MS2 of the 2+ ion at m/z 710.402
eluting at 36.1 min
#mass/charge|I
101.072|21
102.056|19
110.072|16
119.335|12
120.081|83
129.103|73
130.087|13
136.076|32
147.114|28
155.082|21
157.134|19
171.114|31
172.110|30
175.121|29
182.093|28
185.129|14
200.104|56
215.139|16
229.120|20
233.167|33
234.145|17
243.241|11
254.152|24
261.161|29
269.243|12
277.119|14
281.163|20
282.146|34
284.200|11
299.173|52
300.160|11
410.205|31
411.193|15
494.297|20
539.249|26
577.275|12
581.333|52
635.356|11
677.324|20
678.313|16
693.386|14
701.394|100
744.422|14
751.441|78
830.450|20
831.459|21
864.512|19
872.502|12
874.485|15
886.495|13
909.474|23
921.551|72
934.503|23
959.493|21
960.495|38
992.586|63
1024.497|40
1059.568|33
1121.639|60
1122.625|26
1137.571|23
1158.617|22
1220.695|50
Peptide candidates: {"QAVEAGLGISFLSK": "almost certain, 99%"}
Molecular formula: C64H106N16O20
Monoisotopic mass: 1418.7769 Da
Protein match: DNA-binding transcriptional regulator, LysR family (SAMN02745219_01473, A0A1M6FHP0)
Residues: 229-242
Order taken from the database: Q1-A2, G8-I9, F11-L12
Matched peaks:
101.072	a1
102.056	E immonium
120.081	F immonium
129.103	y1-18
130.087	y1-17
147.114	y1
171.114	int AV
172.110	a2
182.093	b2-18
200.104	b2
229.120	int VE
233.167	int FL-28
234.145	y2
261.161	int FL
281.163	b3-18
282.146	b3-17
284.200	int LGI
299.173	b3
300.160	int AVE
410.205	b4-18
411.193	b4-17
494.297	y4
539.249	b6-17
581.333	y5
701.394	precursor-18^2
751.441	y7
864.512	y8
909.474	b10-17
921.551	y9
992.586	y10
1121.639	y11
1220.695	y12

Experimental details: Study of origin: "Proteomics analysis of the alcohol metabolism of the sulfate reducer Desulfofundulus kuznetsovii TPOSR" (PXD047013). Derived from Desulfofundulus sp. TPOSR. Experimental condition: strain: TPOSR (DSM 110707); genome: GCF_011393055.1; material: cells; treatment: lactate (20 mM) as electron donor; time: mid-exponential phase. Digestion protease: trypsin. Acquisition: HCD on Orbitrap Exploris 480.